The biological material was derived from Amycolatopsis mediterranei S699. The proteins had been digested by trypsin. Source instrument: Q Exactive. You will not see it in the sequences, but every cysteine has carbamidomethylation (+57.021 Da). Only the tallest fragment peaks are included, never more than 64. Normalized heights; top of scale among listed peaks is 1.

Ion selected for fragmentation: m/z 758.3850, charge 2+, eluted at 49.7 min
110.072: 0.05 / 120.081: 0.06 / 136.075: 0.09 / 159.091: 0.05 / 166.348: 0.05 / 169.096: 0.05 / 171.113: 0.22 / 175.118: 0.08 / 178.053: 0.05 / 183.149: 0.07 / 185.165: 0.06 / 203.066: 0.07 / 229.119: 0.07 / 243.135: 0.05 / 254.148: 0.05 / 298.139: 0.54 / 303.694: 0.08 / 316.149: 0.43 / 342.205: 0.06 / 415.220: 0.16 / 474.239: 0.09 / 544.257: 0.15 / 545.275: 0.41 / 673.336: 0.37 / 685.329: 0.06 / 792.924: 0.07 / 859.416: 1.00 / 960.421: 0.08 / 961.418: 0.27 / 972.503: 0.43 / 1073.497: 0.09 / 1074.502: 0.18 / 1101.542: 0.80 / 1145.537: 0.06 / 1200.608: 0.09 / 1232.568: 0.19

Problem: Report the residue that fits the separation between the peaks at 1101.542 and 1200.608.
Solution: The interval measures 99.066 and matches valine (V), residue mass 99.068.

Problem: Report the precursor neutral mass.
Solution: Applying (m/z − 1.00728) × 2 yields 1514.755 Da.

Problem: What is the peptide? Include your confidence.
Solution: DSLVEIWQANAGGR
Confidence: 99%
Other candidates: n/a

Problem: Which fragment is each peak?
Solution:
859.416: y8
1101.542: y10
298.139: b3-H2O
972.503: y9
316.149: b3
545.275: y6
673.336: y7
415.220: b4
544.257: b5
1200.608: y11
474.239: y5
175.118: y1
229.119: internal VE
203.066: b2
243.135: internal EI
159.091: W immonium

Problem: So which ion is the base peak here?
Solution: The m/z 859.416 peak is y8, meaning the last 8 residues (WQANAGGR), charge 1+.

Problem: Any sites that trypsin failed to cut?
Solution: No missed sites.

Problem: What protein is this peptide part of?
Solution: Protocatechuate 3,4-dioxygenase, beta subunit (RAM_09440, A0A9R0U789), residues 96 to 109.